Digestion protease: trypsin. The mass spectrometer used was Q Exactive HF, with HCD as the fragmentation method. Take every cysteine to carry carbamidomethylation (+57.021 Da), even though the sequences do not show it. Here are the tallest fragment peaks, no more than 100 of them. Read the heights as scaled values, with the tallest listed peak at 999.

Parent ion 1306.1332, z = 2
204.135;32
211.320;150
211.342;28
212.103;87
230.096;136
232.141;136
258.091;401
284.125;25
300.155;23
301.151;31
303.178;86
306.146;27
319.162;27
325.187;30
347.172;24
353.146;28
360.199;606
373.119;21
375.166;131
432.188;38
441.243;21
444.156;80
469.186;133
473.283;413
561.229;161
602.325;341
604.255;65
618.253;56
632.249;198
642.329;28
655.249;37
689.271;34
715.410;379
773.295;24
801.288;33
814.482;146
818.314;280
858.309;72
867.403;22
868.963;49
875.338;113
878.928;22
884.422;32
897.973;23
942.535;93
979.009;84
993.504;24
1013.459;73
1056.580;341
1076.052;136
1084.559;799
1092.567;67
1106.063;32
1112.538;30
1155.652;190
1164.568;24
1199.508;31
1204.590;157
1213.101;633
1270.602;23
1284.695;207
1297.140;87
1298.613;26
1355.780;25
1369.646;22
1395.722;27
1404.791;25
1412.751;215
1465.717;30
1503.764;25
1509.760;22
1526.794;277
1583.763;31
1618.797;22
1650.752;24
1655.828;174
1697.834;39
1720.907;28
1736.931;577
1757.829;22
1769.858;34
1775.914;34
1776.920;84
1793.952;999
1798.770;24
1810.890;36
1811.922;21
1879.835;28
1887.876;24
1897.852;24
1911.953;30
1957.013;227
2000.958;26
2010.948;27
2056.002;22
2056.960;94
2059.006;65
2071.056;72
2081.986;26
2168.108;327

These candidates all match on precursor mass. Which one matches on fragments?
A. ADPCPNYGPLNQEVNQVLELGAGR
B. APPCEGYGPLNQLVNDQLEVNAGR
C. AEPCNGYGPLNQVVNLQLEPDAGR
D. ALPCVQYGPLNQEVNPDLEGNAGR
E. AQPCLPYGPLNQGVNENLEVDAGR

A (ADPCPNYGPLNQEVNQVLELGAGR).

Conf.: near certain, 99%
Ions assigned:
1793.952	y17
1084.559	y20^2
1213.101	y22^2
360.199	y4
1736.931	y16
473.283	y5
258.091	internal-PC
715.410	y7
602.325	y6
1056.580	y10
2168.108	y20
818.314	b7
1526.794	y14
1957.013	y18
1412.751	y13
1284.695	y12
632.249	internal-PCPNY
1155.652	y11
1204.590	y22-NH3^2
814.482	y8
232.141	y2
230.096	internal-PC-CO
1076.052	y20-NH3^2
469.186	internal-PCPN
375.166	internal-PNY
875.338	b8
942.535	y9
212.103	internal-PN
303.178	y3
979.009	y18^2
1776.920	y17-NH3
444.156	b4
858.309	b8-NH3
2071.056	y19
868.963	y16^2
432.188	internal-PNYG
655.249	b6
689.271	internal-PCPNYG
801.288	b7-NH3
1199.508	b11
325.187	internal-PLN
642.329	internal-PNYGPL
1879.835	b17-NH3
1395.722	y13-NH3
284.125	b3
1164.568	y21^2
300.155	internal-ELG
1509.760	y14-NH3
441.243	internal-VNQV
373.119	internal-DPC